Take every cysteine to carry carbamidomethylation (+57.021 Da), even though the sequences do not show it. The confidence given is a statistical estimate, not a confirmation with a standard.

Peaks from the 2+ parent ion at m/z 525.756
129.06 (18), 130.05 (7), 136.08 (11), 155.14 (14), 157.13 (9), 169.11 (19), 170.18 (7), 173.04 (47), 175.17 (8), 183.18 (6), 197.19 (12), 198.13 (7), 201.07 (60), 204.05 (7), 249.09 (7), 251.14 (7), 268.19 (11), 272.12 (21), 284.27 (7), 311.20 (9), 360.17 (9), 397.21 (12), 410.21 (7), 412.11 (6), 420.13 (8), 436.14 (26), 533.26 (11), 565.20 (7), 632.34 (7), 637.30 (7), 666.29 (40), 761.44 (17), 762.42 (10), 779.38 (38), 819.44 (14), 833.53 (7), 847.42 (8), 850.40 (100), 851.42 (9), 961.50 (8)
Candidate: AEALTEPLNA, carrying a sodium ion in place of a proton (+21.982 Da) at an undetermined site, probability 90%
Organism: Homo sapiens
Peaks accounted for: 204.05 -> y2 | 565.20 -> y5 | 666.29 -> y6 | 779.38 -> y7 | 850.40 -> y8 | 201.07 -> b2 | 272.12 -> b3 | 637.30 -> b6 | 847.42 -> b8 | 397.21 -> y4-NH3 | 761.44 -> y7-H2O | 833.53 -> y8-NH3 | 183.18 -> b2-H2O | 173.04 -> a2 | 819.44 -> a8 | 762.42 -> y7-H2O M+1 | 851.42 -> y8 M+1

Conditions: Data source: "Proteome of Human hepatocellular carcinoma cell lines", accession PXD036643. The specimen is from Homo sapiens. Sample details: run type: fraction series; strain: HCCLM3; material: cultured cells; health: hepatocellular carcinoma; medium: DMEM with 10% fetal bovine serum; extract: whole-cell lysate tryptic peptides, high-pH reversed-phase fractionated; fraction: 1. Proteolysis: trypsin. Which instrument and fragmentation? Q Exactive HF and HCD. Low-resolution MS/MS; allow 0.5 m/z on fragment masses.